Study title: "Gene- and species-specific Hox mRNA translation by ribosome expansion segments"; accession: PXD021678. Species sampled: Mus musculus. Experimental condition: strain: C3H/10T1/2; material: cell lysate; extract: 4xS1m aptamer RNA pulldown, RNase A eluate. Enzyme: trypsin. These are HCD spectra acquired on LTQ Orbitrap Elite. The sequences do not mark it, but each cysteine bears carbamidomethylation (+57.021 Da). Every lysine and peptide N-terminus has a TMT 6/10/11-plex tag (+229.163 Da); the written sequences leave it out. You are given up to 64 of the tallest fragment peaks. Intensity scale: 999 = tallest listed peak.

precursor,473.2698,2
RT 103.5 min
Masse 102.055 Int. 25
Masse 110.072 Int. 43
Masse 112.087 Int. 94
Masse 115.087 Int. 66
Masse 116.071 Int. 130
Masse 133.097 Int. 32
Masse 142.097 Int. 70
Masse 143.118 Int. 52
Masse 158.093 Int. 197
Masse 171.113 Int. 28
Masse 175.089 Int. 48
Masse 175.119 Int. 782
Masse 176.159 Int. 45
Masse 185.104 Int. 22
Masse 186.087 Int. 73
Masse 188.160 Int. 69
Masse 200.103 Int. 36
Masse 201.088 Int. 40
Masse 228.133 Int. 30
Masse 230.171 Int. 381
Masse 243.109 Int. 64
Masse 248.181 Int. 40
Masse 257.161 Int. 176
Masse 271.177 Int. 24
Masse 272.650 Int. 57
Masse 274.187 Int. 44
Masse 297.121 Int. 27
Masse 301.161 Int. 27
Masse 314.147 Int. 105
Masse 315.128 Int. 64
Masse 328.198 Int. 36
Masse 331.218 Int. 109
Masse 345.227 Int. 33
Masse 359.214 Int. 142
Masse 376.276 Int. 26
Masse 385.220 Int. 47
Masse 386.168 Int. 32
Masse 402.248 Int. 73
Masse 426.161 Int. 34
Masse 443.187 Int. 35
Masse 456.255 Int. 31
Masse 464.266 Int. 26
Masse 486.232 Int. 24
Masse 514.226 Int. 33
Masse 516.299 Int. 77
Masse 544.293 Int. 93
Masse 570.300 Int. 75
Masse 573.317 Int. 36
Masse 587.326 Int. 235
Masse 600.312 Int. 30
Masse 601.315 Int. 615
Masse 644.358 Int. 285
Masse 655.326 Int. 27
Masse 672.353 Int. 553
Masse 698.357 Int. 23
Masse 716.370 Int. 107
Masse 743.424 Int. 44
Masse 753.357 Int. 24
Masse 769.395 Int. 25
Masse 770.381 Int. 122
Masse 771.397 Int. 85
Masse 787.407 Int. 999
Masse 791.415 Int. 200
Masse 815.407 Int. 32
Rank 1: ENAGAVR
Probability: 98%
Chemical formula: C36[13C]4H69N12[15N]O13
Mass error: +0.9 ppm
Matched intensity: 63%
Bond coverage: 5 of 6
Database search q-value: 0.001
Precursor neutral mass: 944.525 Da
Assigned peaks: 175.119 [y1+ +R], 274.187 [y2+ +V], 345.227 [y3+ +A], 402.248 [y4+ +G], 587.326 [y6+ +NA], 359.214 [b1+ +E], 544.293 [b3+ +NA], 601.315 [b4+ +G], 672.353 [b5+ +A], 158.093 [y1-NH3+], 257.161 [y2-NH3+], 328.198 [y3-NH3+], 385.220 [y4-NH3+], 456.255 [y5-NH3+], 570.300 [y6-NH3+], 655.326 [b5-NH3+], 331.218 [a1+], 516.299 [a3+], 573.317 [a4+], 644.358 [a5+], 464.266 [precursor-H2O++], 143.118 [int. AV-CO], 171.113 [int. AV], 186.087 [int. NA], 200.103 [int. AGA], 228.133 [int. GAV], 243.109 [int. NAG], 314.147 [int. NAGA], 102.055 [immonium E], 112.087 [immonium R-NH3], 230.171 [whole tag]